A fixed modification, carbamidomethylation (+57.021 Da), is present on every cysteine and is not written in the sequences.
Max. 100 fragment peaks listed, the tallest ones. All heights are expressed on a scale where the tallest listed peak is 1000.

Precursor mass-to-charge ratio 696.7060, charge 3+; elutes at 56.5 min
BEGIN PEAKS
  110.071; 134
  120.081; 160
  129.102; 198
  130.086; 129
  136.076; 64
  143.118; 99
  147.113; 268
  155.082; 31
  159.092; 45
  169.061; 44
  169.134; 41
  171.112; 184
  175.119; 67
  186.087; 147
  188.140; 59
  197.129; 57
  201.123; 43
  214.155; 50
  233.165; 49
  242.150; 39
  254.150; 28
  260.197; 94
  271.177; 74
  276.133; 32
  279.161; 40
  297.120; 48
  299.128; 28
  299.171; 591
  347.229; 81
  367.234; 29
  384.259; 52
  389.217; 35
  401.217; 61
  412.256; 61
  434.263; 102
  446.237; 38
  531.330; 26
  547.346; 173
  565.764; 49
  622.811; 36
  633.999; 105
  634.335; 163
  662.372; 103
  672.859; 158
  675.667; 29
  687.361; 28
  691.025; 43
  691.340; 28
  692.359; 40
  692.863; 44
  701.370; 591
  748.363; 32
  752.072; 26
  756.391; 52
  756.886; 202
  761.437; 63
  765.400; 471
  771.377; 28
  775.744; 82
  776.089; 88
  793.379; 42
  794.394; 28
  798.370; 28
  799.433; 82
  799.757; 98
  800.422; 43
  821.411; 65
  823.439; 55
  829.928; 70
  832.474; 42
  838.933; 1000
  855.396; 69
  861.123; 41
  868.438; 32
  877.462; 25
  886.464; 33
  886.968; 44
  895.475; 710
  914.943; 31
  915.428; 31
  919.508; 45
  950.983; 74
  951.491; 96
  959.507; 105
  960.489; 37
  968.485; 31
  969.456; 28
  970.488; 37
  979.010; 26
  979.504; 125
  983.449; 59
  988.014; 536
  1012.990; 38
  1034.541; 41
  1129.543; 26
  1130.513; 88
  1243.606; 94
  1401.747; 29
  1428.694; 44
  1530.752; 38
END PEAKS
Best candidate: LGQLFQGPGRDSAVDLSSLK
Assignment confidence: 99%
Mods: none | Monoisotopic mass: 2087.1011 Da | Mass error: -2.4 ppm | Intensity explained: 74% | Backbone bonds with an ion: 17 of 19 | Precursor neutral mass: 2087.096 Da | Order taken from the database: P8-R10
Peak annotations: 120.081 immonium F, 129.102 y1-H2O, 130.086 y1-NH3, 143.118 a2, 147.113 y1, 155.082 int GP, 171.112 b2, 186.087 int GQ, 201.123 int LS, 214.155 int QL-CO, 242.150 int QL, 260.197 y2, 271.177 a3, 276.133 int FQ, 299.171 b3, 347.229 y3, 384.259 a4, 389.217 int QLF, 412.256 b4, 434.263 y4, 446.237 int GQLF, 547.346 y5, 662.372 y6, 672.859 y13++, 691.025 parent-NH3+++, 692.359 y14-H2O++, 692.863 y14-NH3++, 701.370 y14++, 756.391 y15-H2O++, 756.886 y15-NH3++, 761.437 y7, 765.400 y15++, 823.439 b8-H2O, 829.928 y16-H2O++, 832.474 y8, 838.933 y16++, 886.464 y17-H2O++, 886.968 y17-NH3++, 895.475 y17++, 919.508 y9, 950.983 y18-NH3++, 951.491 y18-NH3++ iso1, 959.507 y18++, 979.010 y19-H2O++, 979.504 y19-NH3++, 988.014 y19++, 1034.541 y10

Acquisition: The study's record names Homo sapiens and Mus musculus. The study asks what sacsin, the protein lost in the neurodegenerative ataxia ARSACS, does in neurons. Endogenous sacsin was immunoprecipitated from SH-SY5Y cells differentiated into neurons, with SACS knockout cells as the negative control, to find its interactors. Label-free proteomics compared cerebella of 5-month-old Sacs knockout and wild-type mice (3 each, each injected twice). Recorded for this sample: strain: C57BL/6; material: cerebellum; genotype: Sacs knockout; extract: whole tissue lysate (8 M urea); method: Orbitrap Exploris 480. Protease: trypsin. Method used for fragmentation: HCD.